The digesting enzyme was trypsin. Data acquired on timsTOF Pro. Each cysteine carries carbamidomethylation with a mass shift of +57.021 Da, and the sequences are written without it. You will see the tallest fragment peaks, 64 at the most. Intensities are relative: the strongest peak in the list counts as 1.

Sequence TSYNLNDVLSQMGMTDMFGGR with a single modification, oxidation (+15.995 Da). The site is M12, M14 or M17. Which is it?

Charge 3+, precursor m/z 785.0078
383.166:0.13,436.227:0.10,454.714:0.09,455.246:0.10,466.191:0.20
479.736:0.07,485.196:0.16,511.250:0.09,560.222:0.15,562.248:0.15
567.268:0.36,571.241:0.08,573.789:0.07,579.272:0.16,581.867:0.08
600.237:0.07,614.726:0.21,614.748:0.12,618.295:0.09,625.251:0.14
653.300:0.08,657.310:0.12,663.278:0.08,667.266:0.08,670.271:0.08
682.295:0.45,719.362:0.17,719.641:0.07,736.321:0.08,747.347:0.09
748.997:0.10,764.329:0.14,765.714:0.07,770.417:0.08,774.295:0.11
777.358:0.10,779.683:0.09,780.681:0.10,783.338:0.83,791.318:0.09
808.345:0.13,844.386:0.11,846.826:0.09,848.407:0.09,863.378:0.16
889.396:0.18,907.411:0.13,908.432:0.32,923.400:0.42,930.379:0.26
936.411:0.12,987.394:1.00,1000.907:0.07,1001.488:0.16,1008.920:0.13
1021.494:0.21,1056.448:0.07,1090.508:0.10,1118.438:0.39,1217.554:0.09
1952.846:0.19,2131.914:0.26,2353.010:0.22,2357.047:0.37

M14, not M12, is consistent with y8 at 930.379 and y9 at 987.394. The ion evidence from y5 at 567.268, y6 at 682.295 and y7 at 783.338 matches a modified M14 and not a modification on M17. TSYNLNDVLSQMGM(+15.99)TDMFGGR, modified at M14.

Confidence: very strong
Explained peaks: [(383.17, "y7-H2O++"), (436.23, "y4"), (466.19, "b4"), (485.20, "y9-H2O++"), (562.25, "b5-NH3"), (567.27, "y5"), (579.27, "b5"), (614.75, "y11-H2O++"), (667.27, "y12++"), (682.30, "y6"), (764.33, "y14-H2O++"), (783.34, "y7"), (791.32, "b7-NH3"), (808.35, "b7"), (889.40, "b8-H2O"), (907.41, "b8"), (923.40, "y9-CH4SO"), (930.38, "y8"), (987.39, "y9"), (1090.51, "b10-NH3"), (1118.44, "y10"), (2353.01, "precursor")]